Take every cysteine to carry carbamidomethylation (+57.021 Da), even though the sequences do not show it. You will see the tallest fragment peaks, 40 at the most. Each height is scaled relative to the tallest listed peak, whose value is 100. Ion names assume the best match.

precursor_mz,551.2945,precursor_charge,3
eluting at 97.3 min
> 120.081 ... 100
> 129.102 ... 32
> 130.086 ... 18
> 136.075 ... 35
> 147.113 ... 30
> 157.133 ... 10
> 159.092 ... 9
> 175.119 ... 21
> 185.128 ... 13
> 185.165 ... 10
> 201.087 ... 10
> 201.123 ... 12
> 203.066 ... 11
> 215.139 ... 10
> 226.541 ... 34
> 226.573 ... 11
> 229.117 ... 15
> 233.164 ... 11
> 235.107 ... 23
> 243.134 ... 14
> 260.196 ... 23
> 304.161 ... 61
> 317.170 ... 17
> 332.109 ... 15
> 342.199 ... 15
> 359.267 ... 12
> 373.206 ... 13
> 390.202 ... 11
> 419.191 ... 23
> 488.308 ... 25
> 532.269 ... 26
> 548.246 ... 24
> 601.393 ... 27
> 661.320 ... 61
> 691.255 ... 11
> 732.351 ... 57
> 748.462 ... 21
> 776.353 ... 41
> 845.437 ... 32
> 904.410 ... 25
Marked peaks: 147.113 = y1+ +K | 260.196 = y2+ +I | 359.267 = y3+ +V | 488.308 = y4+ +E | 601.393 = y5+ +I | 748.462 = y6+ +F | 548.246 = b4+ | 661.320 = b5+ +I | 776.353 = b6+ +D | 904.410 = b7+ +Q | 129.102 = y1-H2O+ | 130.086 = y1-NH3+ | 235.107 = a2+ | 201.123 = ID-CO internal | 215.139 = EI-CO internal | 229.117 = ID internal | 243.134 = EI internal | 390.202 = FIE internal | 120.081 = imm F
Peptide: DFREIDQFIEVIK
Confidence in the match: very high, 99%
Modifications: none; Chemical formula: C76H118N18O23; Precursor mass error: -0.0 ppm; Matched intensity: 54%; Bonds covered: 9 of 12; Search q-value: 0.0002; Protein: Transcriptional repressor NrdR (nrdR, H9UDE9); Residues: 133-145; Neutral mass: 1650.862 Da

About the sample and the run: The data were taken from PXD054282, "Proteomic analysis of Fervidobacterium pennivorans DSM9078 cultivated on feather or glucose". Source organism: Fervidobacterium pennivorans DSM 9078. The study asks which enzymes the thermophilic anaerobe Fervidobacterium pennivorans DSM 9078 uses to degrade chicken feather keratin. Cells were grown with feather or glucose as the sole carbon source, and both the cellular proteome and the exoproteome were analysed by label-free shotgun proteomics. Experimental condition: strain: DSM 9078; genome: CP003260. Digested with trypsin. Acquired on Orbitrap Exploris 480.